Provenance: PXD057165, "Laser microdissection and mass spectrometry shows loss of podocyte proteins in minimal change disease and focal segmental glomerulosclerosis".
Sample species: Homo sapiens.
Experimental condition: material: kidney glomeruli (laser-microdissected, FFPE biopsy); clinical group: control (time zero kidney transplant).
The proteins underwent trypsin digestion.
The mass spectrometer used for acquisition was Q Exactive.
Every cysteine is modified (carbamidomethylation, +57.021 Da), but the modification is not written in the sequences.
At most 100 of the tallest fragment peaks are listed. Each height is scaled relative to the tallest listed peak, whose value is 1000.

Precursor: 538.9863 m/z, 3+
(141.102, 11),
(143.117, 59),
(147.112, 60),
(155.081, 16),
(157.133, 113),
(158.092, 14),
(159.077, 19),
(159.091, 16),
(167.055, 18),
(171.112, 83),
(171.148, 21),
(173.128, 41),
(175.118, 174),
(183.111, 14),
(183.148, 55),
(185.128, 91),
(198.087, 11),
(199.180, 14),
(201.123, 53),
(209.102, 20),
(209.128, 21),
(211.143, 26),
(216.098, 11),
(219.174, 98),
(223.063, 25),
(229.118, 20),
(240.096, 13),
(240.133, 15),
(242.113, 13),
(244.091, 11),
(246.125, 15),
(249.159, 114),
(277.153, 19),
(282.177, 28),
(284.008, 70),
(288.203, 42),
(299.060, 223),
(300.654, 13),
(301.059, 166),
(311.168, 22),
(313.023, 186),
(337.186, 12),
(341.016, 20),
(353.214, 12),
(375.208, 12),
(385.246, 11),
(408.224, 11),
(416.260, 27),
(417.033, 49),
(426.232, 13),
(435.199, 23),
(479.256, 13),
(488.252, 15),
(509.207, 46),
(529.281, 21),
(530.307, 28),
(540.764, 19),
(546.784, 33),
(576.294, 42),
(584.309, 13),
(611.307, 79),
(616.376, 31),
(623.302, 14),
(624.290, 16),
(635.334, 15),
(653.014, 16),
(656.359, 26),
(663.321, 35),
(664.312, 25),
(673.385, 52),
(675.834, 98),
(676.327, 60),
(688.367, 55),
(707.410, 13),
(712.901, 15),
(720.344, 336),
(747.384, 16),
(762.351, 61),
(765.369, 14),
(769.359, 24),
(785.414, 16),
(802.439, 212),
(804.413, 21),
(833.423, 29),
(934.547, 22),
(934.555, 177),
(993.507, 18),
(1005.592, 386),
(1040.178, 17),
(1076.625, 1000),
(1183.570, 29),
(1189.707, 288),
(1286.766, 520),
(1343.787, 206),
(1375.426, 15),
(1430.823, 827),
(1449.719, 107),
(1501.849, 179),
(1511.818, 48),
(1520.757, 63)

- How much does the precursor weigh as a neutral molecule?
  Using (m/z − 1.00728) × 3, the mass is 1613.937 Da.

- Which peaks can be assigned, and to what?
  175.118 is y1 +R, 288.203 is y2 +L, 934.555 is y8, 1005.592 is y9 +A, 1076.625 is y10 +A, 1189.707 is y11 +L, 1286.766 is y12 +P, 1343.787 is y13 +G, 1430.823 is y14 +S, 1501.849 is y15 +A, 185.128 is b2 +LA, 426.232 is b5 +SGP, 158.092 is y1-NH3, 530.307 is y10-NH3 2+, 311.168 is b4-H2O, 408.224 is b5-H2O, 157.133 is a2, 155.081 is int. GP, 159.077 is int. AS, 183.148 is int. PL-CO, 198.087 is int. ASG-H2O, 211.143 is int. PL, 216.098 is int. ASG, 240.133 is int. AAP, 242.113 is int. SGP, 353.214 is int. PLAA

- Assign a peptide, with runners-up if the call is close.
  {"LASGPLAAPAQPRPLR": "almost certain"}

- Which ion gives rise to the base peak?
  It is y10 at m/z 1076.625: the last 10 residues (AAPAQPRPLR), charge 1+.